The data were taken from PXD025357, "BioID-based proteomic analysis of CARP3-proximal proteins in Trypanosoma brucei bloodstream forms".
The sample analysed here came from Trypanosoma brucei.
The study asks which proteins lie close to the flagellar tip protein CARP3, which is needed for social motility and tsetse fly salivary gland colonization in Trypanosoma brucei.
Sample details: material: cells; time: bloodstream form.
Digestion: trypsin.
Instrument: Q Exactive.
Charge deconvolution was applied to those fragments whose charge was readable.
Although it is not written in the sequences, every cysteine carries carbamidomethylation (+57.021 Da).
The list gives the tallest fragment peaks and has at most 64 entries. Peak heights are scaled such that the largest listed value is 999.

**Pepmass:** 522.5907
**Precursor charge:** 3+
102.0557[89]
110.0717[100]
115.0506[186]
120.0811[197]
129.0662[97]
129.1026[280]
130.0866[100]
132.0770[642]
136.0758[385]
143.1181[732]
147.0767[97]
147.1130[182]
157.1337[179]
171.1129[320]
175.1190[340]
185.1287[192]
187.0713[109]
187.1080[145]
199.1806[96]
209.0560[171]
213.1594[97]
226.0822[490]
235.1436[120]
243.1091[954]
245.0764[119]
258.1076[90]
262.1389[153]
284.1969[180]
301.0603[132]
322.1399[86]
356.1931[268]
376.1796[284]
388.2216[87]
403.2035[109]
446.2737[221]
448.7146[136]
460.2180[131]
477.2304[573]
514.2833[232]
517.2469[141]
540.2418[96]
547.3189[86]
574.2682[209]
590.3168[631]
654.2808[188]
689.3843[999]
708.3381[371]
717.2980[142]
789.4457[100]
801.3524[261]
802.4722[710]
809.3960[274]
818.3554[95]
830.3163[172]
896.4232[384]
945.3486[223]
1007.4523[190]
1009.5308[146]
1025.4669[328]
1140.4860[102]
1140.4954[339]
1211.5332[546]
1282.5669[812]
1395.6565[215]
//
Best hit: GLLAADESTGSCSK(me)R
Confidence: highly likely
Not ruled out: none found
Modified residues: methylation on K14
Chemical formula: C62H108N20O25S
Calculated mass: 1564.7515 Da
Matched intensity: 32%
Cleavages seen: 9 of 14
Source protein: Fructose-bisphosphate aldolase, glycosomal (ALD, P07752)
Position in protein: 39-53
Measured neutral mass: 1564.750 Da
Stretches of unproven order: G1-L2, G10-K14
Fragment annotation: 175.12 (y1), 708.34 (y6), 809.40 (y7), 896.42 (y8), 448.71 (y8++), 1025.47 (y9), 1140.50 (y10), 1211.53 (y11), 1282.57 (y12), 1395.66 (y13), 171.11 (b2), 284.20 (b3), 1007.45 (y9-H2O), 143.12 (a2), 258.11 (internal-AAD), 102.06 (E immonium)